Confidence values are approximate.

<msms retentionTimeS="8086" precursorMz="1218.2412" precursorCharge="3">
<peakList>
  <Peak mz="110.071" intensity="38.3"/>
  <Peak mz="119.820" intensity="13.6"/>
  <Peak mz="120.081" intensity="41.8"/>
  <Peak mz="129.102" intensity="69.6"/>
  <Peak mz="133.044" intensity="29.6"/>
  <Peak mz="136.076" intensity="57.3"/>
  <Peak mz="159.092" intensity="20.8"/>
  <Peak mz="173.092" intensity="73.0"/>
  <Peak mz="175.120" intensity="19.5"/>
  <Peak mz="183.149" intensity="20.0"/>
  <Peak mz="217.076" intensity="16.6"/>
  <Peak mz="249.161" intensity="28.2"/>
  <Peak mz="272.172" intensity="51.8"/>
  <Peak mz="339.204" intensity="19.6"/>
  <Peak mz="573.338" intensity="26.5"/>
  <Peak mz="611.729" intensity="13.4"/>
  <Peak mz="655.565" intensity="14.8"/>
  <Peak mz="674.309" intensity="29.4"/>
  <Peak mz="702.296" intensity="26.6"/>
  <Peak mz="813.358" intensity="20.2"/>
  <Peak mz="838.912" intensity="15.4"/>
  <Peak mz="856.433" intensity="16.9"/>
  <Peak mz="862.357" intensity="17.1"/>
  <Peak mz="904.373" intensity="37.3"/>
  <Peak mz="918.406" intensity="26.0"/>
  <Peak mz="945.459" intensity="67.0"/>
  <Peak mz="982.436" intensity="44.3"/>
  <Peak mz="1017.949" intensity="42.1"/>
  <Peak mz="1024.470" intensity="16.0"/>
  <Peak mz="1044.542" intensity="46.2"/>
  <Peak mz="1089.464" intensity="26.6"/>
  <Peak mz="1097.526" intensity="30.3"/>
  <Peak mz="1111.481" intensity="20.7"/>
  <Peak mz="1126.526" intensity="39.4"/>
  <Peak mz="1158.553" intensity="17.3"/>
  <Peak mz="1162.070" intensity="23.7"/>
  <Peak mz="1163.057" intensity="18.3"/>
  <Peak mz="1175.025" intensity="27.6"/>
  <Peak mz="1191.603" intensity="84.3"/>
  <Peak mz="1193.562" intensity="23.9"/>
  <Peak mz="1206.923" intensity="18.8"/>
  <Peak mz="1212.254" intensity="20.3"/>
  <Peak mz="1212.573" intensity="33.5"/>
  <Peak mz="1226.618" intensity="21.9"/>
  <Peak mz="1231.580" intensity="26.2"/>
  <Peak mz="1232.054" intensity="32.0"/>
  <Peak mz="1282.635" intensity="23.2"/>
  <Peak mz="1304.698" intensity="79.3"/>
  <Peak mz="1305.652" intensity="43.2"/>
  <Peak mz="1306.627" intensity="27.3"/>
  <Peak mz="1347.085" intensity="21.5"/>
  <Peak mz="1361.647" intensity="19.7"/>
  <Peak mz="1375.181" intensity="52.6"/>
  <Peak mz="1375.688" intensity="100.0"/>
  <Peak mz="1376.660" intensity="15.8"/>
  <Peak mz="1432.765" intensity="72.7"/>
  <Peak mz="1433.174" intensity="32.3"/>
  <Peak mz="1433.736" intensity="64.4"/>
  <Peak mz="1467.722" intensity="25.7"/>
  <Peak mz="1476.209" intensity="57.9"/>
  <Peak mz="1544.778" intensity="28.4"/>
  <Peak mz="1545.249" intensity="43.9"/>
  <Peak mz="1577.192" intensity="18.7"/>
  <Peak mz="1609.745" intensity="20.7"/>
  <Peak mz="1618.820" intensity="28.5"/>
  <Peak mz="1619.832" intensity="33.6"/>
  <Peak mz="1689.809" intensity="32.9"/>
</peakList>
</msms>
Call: YLC[+57.0215]GAHSDGQLQEGSPIQAWQLFVNEESTIPR, carrying a sodium ion in place of a proton (+21.982 Da) at an undetermined site
ID confidence: 0.40
Neutral mass: 3651.702 Da
Peak identities: 110.071 [immonium H] | 120.081 [immonium F] | 133.044 [immonium C(cam)] | 136.076 [immonium Y] | 159.092 [immonium W] | 175.120 [y1] | 249.161 [a2] | 272.172 [y2] | 339.204 [internal PIQ] | 573.338 [y5] | 674.309 [a6] | 702.296 [b6] | 904.373 [b8] | 918.406 [b17^2] | 945.459 [y8] | 982.436 [b18^2] | 1017.949 [b19^2] | 1044.542 [y9] | 1162.070 [y20^2] | 1175.025 [b21^2] | 1191.603 [y10] | 1212.254 [parent-H2O^3] | 1212.573 [parent-NH3^3] | 1231.580 [b22^2] | 1282.635 [y22^2] | 1304.698 [y11] | 1375.181 [y24^2] | 1375.688 [y24^2 13C] | 1432.765 [y12] | 1467.722 [y26-NH3^2] | 1476.209 [y26^2] | 1618.820 [y13] | 1619.832 [y13 13C]

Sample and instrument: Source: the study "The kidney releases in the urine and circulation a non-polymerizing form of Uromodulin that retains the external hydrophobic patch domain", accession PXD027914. The sample comes from Homo sapiens. Sample conditions: material: urine; method: Orbitrap Exploris 480, FAIMS 3 compensation voltages, 180 min gradient. Cleavage enzyme: trypsin. Fragmentation by HCD.